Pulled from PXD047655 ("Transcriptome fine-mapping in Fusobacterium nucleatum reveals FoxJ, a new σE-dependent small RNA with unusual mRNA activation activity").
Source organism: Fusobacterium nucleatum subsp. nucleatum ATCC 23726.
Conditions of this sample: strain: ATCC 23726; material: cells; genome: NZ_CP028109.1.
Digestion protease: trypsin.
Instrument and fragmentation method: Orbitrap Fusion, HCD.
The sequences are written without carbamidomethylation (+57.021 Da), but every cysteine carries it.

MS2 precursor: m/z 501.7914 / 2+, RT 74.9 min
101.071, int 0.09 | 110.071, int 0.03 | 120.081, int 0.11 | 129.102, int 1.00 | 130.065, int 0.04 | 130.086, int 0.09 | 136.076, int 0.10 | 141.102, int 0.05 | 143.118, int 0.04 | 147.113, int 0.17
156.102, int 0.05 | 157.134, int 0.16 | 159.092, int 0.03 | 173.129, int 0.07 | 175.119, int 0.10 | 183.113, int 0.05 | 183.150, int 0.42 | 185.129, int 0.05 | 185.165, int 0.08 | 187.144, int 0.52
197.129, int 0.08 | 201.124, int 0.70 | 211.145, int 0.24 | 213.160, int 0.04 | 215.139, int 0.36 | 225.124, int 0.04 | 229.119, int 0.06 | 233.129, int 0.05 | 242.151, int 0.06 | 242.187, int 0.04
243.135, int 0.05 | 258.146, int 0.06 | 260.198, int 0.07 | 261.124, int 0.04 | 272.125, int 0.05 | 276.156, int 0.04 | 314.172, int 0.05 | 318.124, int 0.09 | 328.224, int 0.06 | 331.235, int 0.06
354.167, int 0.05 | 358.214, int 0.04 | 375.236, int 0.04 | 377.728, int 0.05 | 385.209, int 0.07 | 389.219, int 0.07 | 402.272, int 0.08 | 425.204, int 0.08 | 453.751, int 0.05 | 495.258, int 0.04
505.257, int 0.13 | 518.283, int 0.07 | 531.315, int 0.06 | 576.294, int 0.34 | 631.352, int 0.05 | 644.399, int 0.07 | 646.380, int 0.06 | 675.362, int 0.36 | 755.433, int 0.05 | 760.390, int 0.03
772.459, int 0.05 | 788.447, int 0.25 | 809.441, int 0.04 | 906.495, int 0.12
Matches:
1) TLIVAGLCR (0.99)
Modified residues: only the fixed ones
Chemical formula: C43H79N13O12S
Monoisotopic mass: 1001.5692 Da
Error: -0.9 ppm
Bonds covered: 5 of 8
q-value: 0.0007
Precursor neutral mass: 1001.568 Da
Order not fixed by the main ion series: T1-L2, G6-C8
Ions assigned: 175.119: y_1+ | 187.144: a_2+ | 197.129: b_2-H2O+ | 215.139: b_2+ | 242.151: int. AGL | 318.124: y_2-NH3+ | 328.224: b_3+ | 505.257: y_4+ | 576.294: y_5+ | 675.362: y_6+ | 788.447: y_7+
Another precursor seems to contribute: DIQLEAAIK (2+), giving 147.113: y_1+ | 229.119: b_2+ | 260.198: y_2+ | 331.235: y_3+ | 402.272: y_4+ | 531.315: y_5+ | 644.399: y_6+ | 772.459: y_7+